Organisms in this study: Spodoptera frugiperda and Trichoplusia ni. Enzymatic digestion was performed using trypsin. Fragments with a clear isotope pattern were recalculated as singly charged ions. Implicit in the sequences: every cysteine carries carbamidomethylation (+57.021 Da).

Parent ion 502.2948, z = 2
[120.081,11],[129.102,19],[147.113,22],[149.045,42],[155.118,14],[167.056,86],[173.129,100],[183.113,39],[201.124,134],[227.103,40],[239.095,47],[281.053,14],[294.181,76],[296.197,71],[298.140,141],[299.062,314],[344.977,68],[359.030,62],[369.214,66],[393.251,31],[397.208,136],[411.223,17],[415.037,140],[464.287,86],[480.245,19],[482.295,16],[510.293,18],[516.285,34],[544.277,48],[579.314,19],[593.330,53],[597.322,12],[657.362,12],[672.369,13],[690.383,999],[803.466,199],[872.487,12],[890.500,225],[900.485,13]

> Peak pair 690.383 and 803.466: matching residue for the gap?
That is a gap of 113.083, so it matches leucine or isoleucine (L/I) (residue mass 113.084).

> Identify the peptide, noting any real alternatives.
- LSLPEAVFK | 99%

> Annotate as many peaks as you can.
F immonium 120.081, y1-H2O 129.102, y1 147.113, a2 173.129, b2-H2O 183.113, b2 201.124, int PE 227.103, y2 294.181, b3-H2O 296.197, int PEA 298.140, y3 393.251, int PEAV 397.208, int LPEA 411.223, y4 464.287, int PEAVF 544.277, y5 593.330, y6-H2O 672.369, y6 690.383, y7 803.466, y8-H2O 872.487, y8 890.500

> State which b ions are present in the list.
b2.

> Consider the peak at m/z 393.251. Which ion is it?
At m/z 393.251: y3, corresponding to the last 3 residues (VFK), charge 1+.

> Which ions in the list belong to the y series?
y1, y2, y3, y4, y5, y6, y7 and y8.